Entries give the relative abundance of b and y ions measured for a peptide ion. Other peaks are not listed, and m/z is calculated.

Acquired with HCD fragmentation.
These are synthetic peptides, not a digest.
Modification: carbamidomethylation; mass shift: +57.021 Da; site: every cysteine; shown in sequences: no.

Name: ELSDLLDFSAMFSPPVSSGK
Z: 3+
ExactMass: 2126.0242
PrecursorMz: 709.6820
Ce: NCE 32
mz: [1194.582, 1107.550, 1036.513, 905.473, 786.388, 758.404, 671.372, 671.361, 574.320, 558.277, 445.193, 378.198, 336.190, 291.166, 243.134, 204.134, 147.113]
intensity: [24, 9, 19, 32, 7, 47, 100, 100, 49, 15, 12, 38, 22, 9, 29, 10, 24]
annotation: ["y12", "y11", "y10", "y9", "b7", "y8", "y7", "b6", "y6", "b5", "b4", "y4", "y7++", "y3", "b2", "y2", "y1"]

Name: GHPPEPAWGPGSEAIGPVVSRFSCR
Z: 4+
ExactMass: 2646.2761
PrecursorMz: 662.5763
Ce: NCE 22
mz: [981.486, 929.426, 888.446, 872.405, 859.936, 818.406, 811.409, 782.899, 770.863, 742.352, 739.383, 710.690, 686.326, 685.810, 678.339, 674.861, 650.291, 639.343, 592.633, 585.770, 582.801, 573.626, 554.290, 542.254, 518.236, 513.743, 465.217, 450.243, 436.706, 343.666, 195.088]
intensity: [5, 30, 31, 25, 42, 11, 15, 14, 4, 10, 24, 6, 46, 16, 3, 48, 22, 40, 64, 11, 45, 100, 11, 9, 6, 5, 35, 3, 17, 7, 8]
annotation: ["y18++", "b9", "y17++", "b8", "y16++", "y23+++", "y15++", "y14++", "b16++", "b15++", "y13++", "y20+++", "b7", "b14++", "y19+++", "y12++", "b13++", "y11++", "y17+++", "b12++", "y10++", "y16+++", "y9++", "b11++", "b5", "b10++", "b9++", "y12+++", "b8++", "b7++", "b2"]

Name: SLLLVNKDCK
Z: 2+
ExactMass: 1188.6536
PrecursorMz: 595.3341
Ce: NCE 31
mz: [1043.555, 989.545, 883.525, 876.461, 768.498, 763.377, 664.308, 640.403, 551.818, 550.265, 526.360, 495.276, 438.734, 427.292, 422.170, 382.192, 332.658, 314.207, 307.143, 201.123, 147.113]
intensity: [2, 46, 21, 82, 1, 100, 61, 1, 7, 16, 4, 48, 22, 22, 18, 8, 1, 89, 68, 98, 9]
annotation: ["b9", "y8", "b8", "y7", "b7", "y6", "y5", "b6", "y9++", "y4", "b5", "y8++", "y7++", "b4", "y3", "y6++", "y5++", "b3", "y2", "b2", "y1"]

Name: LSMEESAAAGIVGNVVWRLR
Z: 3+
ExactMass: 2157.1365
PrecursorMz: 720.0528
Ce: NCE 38
mz: [1098.653, 979.517, 849.476, 741.439, 705.920, 670.401, 634.883, 549.830, 201.123, 175.119]
intensity: [7, 100, 7, 48, 37, 25, 23, 7, 45, 30]
annotation: ["y9", "y18++", "y16++", "y14++", "y13++", "y12++", "y11++", "y9++", "b2", "y1"]

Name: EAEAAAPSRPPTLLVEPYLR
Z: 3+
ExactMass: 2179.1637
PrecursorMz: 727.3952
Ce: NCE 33
mz: [1200.699, 1002.598, 890.509, 889.514, 776.430, 770.946, 752.412, 702.878, 677.362, 646.336, 640.294, 548.319, 490.743, 472.204, 401.167, 330.130, 288.203, 274.663, 201.087, 175.119]
intensity: [19, 2, 3, 8, 9, 100, 3, 1, 7, 2, 7, 62, 3, 2, 3, 2, 3, 2, 14, 25]
annotation: ["y10", "y8", "y16++", "y7", "y6", "y13++", "b15++", "b14++", "y5", "b13++", "b7", "y4", "b10++", "b5", "b4", "b3", "y2", "y4++", "b2", "y1"]

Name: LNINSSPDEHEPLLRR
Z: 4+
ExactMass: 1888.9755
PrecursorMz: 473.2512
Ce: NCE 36
mz: [783.484, 780.389, 775.390, 723.847, 718.368, 674.852, 654.441, 631.336, 582.810, 525.296, 460.775, 421.226, 392.245, 388.876, 350.533, 341.218, 327.724, 307.519, 228.134, 175.119]
intensity: [5, 5, 53, 6, 36, 28, 30, 100, 32, 79, 38, 34, 10, 2, 2, 4, 30, 2, 68, 47]
annotation: ["y6", "b14++", "y13++", "b13++", "y12++", "y11++", "y5", "y10++", "y9++", "y8++", "y7++", "y10+++", "y6++", "y9+++", "y8+++", "b3", "y5++", "y7+++", "b2", "y1"]

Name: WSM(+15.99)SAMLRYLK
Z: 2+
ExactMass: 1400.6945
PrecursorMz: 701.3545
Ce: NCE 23
mz: [1255.596, 1142.512, 981.555, 894.523, 823.486, 628.302, 608.315, 579.361, 564.799, 423.260, 147.113]
intensity: [32, 21, 48, 24, 32, 32, 30, 20, 100, 22, 67]
annotation: ["b10", "b9", "y8", "y7", "y6", "b10++", "y10++", "y4", "y9++", "y3", "y1"]

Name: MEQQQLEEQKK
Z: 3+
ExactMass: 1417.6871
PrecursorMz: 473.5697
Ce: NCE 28
mz: [774.436, 661.352, 645.266, 644.331, 579.809, 532.309, 451.751, 389.149, 261.090, 147.113]
intensity: [30, 43, 7, 100, 60, 13, 8, 9, 36, 23]
annotation: ["y6", "y5", "b5", "y10++", "y9++", "y4", "y7++", "b3", "b2", "y1"]

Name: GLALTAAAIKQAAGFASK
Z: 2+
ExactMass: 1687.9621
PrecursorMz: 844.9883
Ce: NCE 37
mz: [1447.827, 1334.743, 1233.695, 1162.658, 1091.621, 1038.631, 1020.584, 907.500, 782.477, 779.405, 724.417, 669.393, 667.875, 651.346, 617.351, 598.356, 581.833, 580.309, 527.319, 509.272, 454.253, 452.250, 355.234, 305.182, 242.150, 234.145, 171.113, 147.113]
intensity: [2, 22, 21, 21, 25, 2, 19, 38, 2, 22, 6, 7, 8, 30, 5, 5, 6, 22, 5, 22, 2, 6, 8, 17, 100, 31, 75, 15]
annotation: ["y15", "y14", "y13", "y12", "y11", "b11", "y10", "y9", "b9", "y8", "y15++", "b8", "y14++", "y7", "y13++", "b7", "y12++", "y6", "b6", "y5", "y9++", "y4", "b4", "y3", "b3", "y2", "b2", "y1"]

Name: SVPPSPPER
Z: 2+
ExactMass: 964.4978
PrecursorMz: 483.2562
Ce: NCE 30
mz: [779.405, 682.352, 585.299, 498.267, 401.214, 390.206, 341.680, 293.153, 249.637, 187.108, 175.119]
intensity: [9, 15, 5, 4, 1, 100, 16, 1, 3, 2, 2]
annotation: ["y7", "y6", "y5", "y4", "y3", "y7++", "y6++", "y5++", "y4++", "b2", "y1"]

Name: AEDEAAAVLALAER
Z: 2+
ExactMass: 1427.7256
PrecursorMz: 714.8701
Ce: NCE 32
mz: [1228.653, 1113.626, 984.584, 913.547, 870.420, 842.509, 771.472, 757.336, 672.404, 658.268, 587.231, 559.320, 516.194, 488.283, 445.157, 375.199, 316.114, 304.162, 201.087, 175.119]
intensity: [30, 16, 56, 100, 1, 94, 65, 3, 66, 10, 10, 41, 11, 18, 12, 15, 55, 5, 30, 13]
annotation: ["y12", "y11", "y10", "y9", "b9", "y8", "y7", "b8", "y6", "b7", "b6", "y5", "b5", "y4", "b4", "y3", "b3", "y2", "b2", "y1"]

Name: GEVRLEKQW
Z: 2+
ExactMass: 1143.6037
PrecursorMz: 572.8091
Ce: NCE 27
mz: [958.547, 940.521, 812.462, 684.367, 555.325, 479.777, 470.764, 461.251, 442.241, 333.156, 205.097, 187.071]
intensity: [9, 38, 100, 31, 8, 57, 88, 8, 8, 20, 32, 4]
annotation: ["y7", "b8", "b7", "b6", "b5", "y7++", "b8++", "y3", "b4", "y2", "y1", "b2"]

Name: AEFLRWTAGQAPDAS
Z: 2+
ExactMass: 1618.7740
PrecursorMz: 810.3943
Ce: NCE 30
mz: [1231.622, 1160.585, 1032.526, 975.505, 904.468, 617.341, 616.315, 580.796, 460.204, 389.167, 348.155, 292.114, 201.087]
intensity: [83, 36, 7, 15, 13, 7, 9, 6, 23, 100, 9, 4, 10]
annotation: ["b11", "b10", "b9", "b8", "b7", "b5", "b11++", "b10++", "y5", "y4", "b3", "y3", "b2"]

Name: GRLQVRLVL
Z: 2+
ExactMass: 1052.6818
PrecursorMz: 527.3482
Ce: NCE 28
mz: [840.567, 727.482, 599.424, 554.341, 500.355, 498.837, 461.801, 455.272, 412.267, 355.725, 231.170, 214.130, 132.102]
intensity: [60, 21, 13, 13, 16, 9, 70, 10, 24, 46, 13, 24, 100]
annotation: ["y7", "y6", "y5", "b5", "y4", "y8++", "b8++", "b4", "b7++", "b6++", "y2", "b2", "y1"]